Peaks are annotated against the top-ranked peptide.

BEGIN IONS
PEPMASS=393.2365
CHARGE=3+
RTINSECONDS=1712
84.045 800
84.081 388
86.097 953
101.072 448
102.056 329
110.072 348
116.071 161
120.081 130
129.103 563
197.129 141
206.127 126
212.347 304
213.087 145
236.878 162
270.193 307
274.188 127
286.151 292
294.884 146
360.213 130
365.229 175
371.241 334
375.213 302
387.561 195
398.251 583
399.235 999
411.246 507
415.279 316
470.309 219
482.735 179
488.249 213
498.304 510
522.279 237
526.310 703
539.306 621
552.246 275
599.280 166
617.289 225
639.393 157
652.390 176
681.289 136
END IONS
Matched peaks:
84.045 imm Q-NH3
86.097 imm L/I
101.072 imm Q
110.072 imm H
206.127 y3 2+
270.193 b2
274.188 y2
387.561 parent-NH3 3+
398.251 b3
411.246 y3
522.279 y4-NH3
526.310 b4
539.306 y4
639.393 b5
652.390 y5
Best candidate: RLQQLQHRV
Estimated probability: 99%
Not ruled out: n/a
PTMs: none
Formula: C50H88N20O13
Matched intensity: 48%
Backbone bonds with an ion: 6 of 8
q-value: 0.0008
Likely co-fragmented peptide: REIVETERM(+15.99) [z=3] - b2 286.151, b3 399.235, b4 498.304, y4 552.246, y5 681.289

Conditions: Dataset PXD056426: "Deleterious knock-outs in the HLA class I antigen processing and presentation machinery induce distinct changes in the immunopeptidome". This one is from Homo sapiens. The sample: strain: HAP1; material: cultured cells; extract: HLA class I immunopeptides (W6/32 immunoprecipitation). The peptides were measured without protease digestion. The spectra come from Q Exactive HF, and fragmentation was by HCD.